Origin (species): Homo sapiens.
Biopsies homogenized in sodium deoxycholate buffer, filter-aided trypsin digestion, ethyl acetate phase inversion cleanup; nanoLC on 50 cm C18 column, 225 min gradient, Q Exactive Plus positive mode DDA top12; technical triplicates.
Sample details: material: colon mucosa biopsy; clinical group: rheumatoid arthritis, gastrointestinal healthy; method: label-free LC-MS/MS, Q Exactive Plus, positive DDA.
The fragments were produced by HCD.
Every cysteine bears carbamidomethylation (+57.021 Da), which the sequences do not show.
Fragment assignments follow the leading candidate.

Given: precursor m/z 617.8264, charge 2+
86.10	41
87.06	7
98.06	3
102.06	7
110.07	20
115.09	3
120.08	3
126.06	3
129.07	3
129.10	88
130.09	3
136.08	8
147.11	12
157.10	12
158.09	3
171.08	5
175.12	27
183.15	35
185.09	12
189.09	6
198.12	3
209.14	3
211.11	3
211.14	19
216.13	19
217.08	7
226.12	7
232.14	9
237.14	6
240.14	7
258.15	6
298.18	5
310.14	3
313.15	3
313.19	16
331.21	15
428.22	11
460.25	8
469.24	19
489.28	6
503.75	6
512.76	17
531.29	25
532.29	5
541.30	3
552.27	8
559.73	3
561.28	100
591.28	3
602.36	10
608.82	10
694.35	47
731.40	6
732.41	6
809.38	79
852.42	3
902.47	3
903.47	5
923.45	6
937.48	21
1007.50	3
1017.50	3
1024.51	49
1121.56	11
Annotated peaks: 175.12 y1 +R, 232.14 y2 +G, 331.21 y3 +V, 460.25 y4 +E, 531.29 y5 +A, 694.35 y6 +Y, 809.38 y7 +D, 937.48 y8 +K, 469.24 y8^2, 1024.51 y9 +S, 512.76 y9^2, 1121.56 y10 +P, 561.28 y10^2, 211.14 b2 +LP, 298.18 b3 +S, 541.30 b5 +KD, 158.09 y1-NH3, 503.75 y9-H2O^2, 552.27 y10-H2O^2, 183.15 a2, 608.82 parent-H2O^2, 129.10 internal VG-CO, 157.10 internal VG, 185.09 internal PS, 198.12 internal SK-H2O, 216.13 internal SK, 313.19 internal PSK, 428.22 internal PSKD, 591.28 internal PSKDY, 86.10 immonium L/I, 102.06 immonium E, 136.08 immonium Y
Call: LPSKDYAEVGR
Confidence: 0.99
From protein: Haptoglobin (HP, P00738) | Residues: 267-277 | Species: Homo sapiens | Stretches of unproven order: none